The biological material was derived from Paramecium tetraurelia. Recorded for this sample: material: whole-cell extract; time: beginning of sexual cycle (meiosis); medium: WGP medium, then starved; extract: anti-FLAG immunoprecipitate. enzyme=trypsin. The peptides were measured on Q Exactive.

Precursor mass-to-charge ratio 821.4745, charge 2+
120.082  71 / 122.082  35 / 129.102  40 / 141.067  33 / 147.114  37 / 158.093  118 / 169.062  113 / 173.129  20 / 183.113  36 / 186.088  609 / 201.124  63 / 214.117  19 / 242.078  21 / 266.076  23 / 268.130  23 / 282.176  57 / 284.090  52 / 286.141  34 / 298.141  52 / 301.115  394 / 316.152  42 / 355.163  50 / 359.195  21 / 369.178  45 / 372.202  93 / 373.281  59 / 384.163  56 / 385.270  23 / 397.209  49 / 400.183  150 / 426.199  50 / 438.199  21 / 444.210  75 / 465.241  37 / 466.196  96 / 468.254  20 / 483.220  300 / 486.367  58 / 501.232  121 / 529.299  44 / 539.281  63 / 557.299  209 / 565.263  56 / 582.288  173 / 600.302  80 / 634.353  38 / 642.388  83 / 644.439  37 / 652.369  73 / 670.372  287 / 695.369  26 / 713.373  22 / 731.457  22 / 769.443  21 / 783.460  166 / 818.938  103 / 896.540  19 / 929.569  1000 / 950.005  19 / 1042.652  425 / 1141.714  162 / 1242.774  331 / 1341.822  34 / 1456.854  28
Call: NADVTVIPTSSALLIK
Confidence in the match: confident, 99%
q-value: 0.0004
Residues the ladder does not order: N1-A2, P8-T9, S11-A12
Peak labels: 129.10: y1-H2O; 147.11: y1; 158.09: a2; 169.06: b2-NH3; 173.13: VT-CO internal; 183.11: VT-H2O internal; 186.09: b2; 201.12: VT internal; 284.09: b3-NH3; 286.14: ADV internal; 298.14: DVT-H2O internal; 301.12: b3; 316.15: DVT internal; 359.20: SSAL internal; 373.28: y3; 400.18: b4; 444.21: PTSSA internal; 483.22: b5-H2O; 486.37: y4; 501.23: b5; 582.29: b6-H2O; 600.30: b6; 644.44: y6; 695.37: b7-H2O; 713.37: b7; 731.46: y7; 929.57: y9; 1042.65: y10; 1141.71: y11; 1242.77: y12; 1341.82: y13; 1456.85: y14